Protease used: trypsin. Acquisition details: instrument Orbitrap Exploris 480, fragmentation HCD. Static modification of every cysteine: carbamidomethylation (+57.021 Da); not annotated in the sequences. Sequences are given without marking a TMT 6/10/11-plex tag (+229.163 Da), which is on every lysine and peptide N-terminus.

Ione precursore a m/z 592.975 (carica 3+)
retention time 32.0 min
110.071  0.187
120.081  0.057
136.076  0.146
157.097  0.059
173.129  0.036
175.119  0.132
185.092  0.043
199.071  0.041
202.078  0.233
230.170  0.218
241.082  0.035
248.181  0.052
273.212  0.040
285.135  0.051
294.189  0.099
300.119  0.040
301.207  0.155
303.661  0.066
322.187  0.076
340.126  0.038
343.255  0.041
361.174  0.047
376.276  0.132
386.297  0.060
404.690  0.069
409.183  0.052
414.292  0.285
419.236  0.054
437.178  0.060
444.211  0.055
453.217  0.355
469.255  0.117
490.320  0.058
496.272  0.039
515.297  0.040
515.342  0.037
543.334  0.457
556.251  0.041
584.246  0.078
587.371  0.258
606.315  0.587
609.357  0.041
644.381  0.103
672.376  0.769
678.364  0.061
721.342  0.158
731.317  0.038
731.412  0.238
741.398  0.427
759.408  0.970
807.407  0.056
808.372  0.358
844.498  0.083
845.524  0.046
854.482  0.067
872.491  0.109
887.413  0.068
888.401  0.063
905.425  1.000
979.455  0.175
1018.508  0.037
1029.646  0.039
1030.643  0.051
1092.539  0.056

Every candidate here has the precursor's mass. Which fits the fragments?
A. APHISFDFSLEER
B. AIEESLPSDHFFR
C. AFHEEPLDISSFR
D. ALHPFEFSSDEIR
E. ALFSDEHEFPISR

AIEESLPSDHFFR, candidate B. Matches among the b and y ions: 2 for A, 18 for B, 3 for C, 3 for D and 3 for E.

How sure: near certain
What each peak is:
175.119,y1
322.187,y2
469.255,y3
606.315,y4
303.661,y4(2+)
721.342,y5
361.174,y5(2+)
808.372,y6
404.690,y6(2+)
905.425,y7
453.217,y7(2+)
1018.508,y8
301.207,b1
414.292,b2
543.334,b3
672.376,b4
759.408,b5
872.491,b6
887.413,y7-H2O
888.401,y7-NH3
444.211,y7-H2O(2+)
741.398,b5-H2O
854.482,b6-H2O
273.212,a1
386.297,a2
515.342,a3
644.381,a4
731.412,a5
844.498,a6
157.097,int(PS-CO)
185.092,int(PS)
285.135,int(HF)
300.119,int(PSD)
340.126,int(SDH)
437.178,int(PSDH)
584.246,int(PSDHF)
731.317,int(PSDHFF)
110.071,Imm-H
120.081,Imm-F
230.170,tag ion